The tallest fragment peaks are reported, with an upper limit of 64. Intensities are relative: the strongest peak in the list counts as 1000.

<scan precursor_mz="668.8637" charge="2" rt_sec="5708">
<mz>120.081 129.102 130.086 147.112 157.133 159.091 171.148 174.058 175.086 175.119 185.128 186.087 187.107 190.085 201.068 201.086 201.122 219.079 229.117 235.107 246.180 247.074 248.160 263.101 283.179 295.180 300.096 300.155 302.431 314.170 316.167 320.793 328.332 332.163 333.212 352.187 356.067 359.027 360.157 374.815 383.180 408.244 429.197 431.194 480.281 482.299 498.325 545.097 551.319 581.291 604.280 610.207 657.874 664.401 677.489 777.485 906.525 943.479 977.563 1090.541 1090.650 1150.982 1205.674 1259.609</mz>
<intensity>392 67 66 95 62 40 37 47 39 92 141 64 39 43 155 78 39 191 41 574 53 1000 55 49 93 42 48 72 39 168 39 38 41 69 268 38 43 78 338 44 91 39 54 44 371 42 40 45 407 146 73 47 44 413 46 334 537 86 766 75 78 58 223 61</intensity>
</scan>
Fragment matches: b2 = 247.07; y9 = 977.56; internal-FS = 235.11; y8 = 906.53; y6 = 664.40; y5 = 551.32; immonium F = 120.08; y4 = 480.28; b3 = 360.16; y7 = 777.49; y3 = 333.21; y11 = 1205.67; a2 = 219.08; internal-IAE = 314.17; internal-IA = 185.13; y1 = 147.11; y10 = 1090.65; internal-AE = 201.09; internal-DIA = 300.16; a3 = 332.16; y1-H2O = 129.10; y1-NH3 = 130.09; internal-IA-CO = 157.13; internal-DIAE = 429.20; y2 = 246.18; b4 = 431.19; internal-DI = 229.12; internal-SV = 187.11; internal-DI-CO = 201.12
Suggested sequence: MDIAELLAFSVK
Confidence: confident
Also possible: none found
Modified residues: none
Calculated monoisotopic mass: 1335.7108 Da
Intensity explained: 77%
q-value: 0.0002
Protein: Twitching motility protein PilT (THSYN_20365, A0A2K8UBW8)
Location: 1-12
Taxon: Candidatus Thiodictyon
Neutral mass: 1335.713 Da
Order not fixed by the main ion series: none

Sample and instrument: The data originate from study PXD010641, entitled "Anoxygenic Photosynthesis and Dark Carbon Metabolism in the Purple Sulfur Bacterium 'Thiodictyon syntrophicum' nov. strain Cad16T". Species sampled: Candidatus Thiodictyon syntrophicum str. Cad16. Recorded for this sample: strain: Cad16T; genome: GCA_002813775.1; material: cells from in situ dialysis bag culture; medium: autotrophic Pfennig's medium II; setting: Lake Cadagno chemocline, in situ. Digest: trypsin. These are HCD spectra acquired on Q Exactive.